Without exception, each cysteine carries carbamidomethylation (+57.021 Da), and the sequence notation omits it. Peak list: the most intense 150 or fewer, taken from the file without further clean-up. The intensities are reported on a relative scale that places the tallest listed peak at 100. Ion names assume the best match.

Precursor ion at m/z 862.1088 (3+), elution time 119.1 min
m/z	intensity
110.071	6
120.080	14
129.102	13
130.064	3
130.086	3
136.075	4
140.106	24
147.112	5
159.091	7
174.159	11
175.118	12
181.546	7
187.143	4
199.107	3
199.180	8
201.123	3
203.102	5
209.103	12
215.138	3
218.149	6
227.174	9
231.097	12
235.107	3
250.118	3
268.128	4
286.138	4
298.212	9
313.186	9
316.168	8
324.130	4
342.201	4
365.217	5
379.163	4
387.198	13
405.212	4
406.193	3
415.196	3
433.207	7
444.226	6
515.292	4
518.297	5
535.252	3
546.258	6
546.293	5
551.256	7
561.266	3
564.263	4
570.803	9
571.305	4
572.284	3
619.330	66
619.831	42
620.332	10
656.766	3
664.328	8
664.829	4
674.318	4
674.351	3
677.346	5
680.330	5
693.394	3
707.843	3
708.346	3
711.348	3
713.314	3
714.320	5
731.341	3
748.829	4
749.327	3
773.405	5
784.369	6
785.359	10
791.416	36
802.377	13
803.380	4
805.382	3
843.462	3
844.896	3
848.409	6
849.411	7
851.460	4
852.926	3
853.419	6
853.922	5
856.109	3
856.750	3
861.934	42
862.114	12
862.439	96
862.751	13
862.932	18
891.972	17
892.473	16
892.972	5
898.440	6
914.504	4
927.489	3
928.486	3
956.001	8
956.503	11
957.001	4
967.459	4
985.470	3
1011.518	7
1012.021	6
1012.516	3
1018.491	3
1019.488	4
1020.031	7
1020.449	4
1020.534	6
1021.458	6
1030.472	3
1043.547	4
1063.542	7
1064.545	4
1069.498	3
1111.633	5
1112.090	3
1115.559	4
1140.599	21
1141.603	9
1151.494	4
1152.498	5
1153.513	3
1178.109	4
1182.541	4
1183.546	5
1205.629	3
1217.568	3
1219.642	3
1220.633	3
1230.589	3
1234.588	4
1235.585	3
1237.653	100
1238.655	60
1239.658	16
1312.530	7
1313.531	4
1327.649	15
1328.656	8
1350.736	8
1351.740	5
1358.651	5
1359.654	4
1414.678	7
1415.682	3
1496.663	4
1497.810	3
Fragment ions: 175.118 = y1, 387.198 = y3, 515.292 = y4, 843.462 = y7, 914.504 = y8, 1043.547 = y9, 1140.599 = y10, 570.803 = y10^2+, 1237.653 = y11, 619.330 = y11^2+, 1350.736 = y12, 1497.810 = y13, 891.972 = y16^2+, 927.489 = y17^2+, 956.001 = y18^2+, 1020.031 = y19^2+, 1112.090 = y20^2+, 231.097 = b2, 546.258 = b4, 674.318 = b5, 731.341 = b6, 802.377 = b7, 1219.642 = y11-H2O, 1011.518 = y19-NH3^2+, 784.369 = b7-H2O, 1069.498 = b10-H2O, 535.252 = b10-H2O^2+, 203.102 = a2, 856.109 = precursor-H2O^3+, 199.107 = internal-PT, 235.107 = internal-SF, 268.128 = internal-PTS-H2O, 286.138 = internal-PTS, 313.186 = internal-K[+56.0262]Q, 316.168 = internal-MK[+56.0262], 433.207 = internal-PTSF, 444.226 = internal-MK[+56.0262]Q, 546.293 = internal-PTSFL, 120.080 = F immonium, 571.305 = y10^2+ 13C, 619.831 = y11^2+ 13C, 620.332 = y11^2+ 13C2, 803.380 = b7 13C, 892.473 = y16^2+ 13C, 892.972 = y16^2+ 13C2, 956.503 = y18^2+ 13C, 957.001 = y18^2+ 13C2, 1012.021 = y19-NH3^2+ 13C, 1012.516 = y19-NH3^2+ 13C2, 1020.534 = y19^2+ 13C, 1141.603 = y10 13C, 1238.655 = y11 13C, 1239.658 = y11 13C2, 1351.740 = y12 13C
First choice: TEMK[+56.0262]QGAPTSFLPPEASQLKPDR
Estimated probability: 0.85
Not ruled out: other (0.15)
Intensity explained: 48%
Source protein: Heterogeneous nuclear ribonucleoprotein U-like protein 1 (HNRNPUL1, Q9BUJ2)
Residues: 143-165
Taxon: Homo sapiens
Observed mass: 2583.305 Da
Order not shown by the fragments: T1-E2, P8-S10, S17-L19, P21-D22

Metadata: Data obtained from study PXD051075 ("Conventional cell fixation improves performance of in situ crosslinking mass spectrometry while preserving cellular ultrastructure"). Species listed for the study: Escherichia coli and Homo sapiens. Recorded for this sample: strain: A549; material: cells; treatment: 4% formaldehyde fixation; dose: 1 mM labeling reagent; time: 30 min labeling; medium: Ham's F-12K with 10% FBS. The enzyme used for digestion was trypsin. Acquisition details: instrument Orbitrap Eclipse, fragmentation HCD.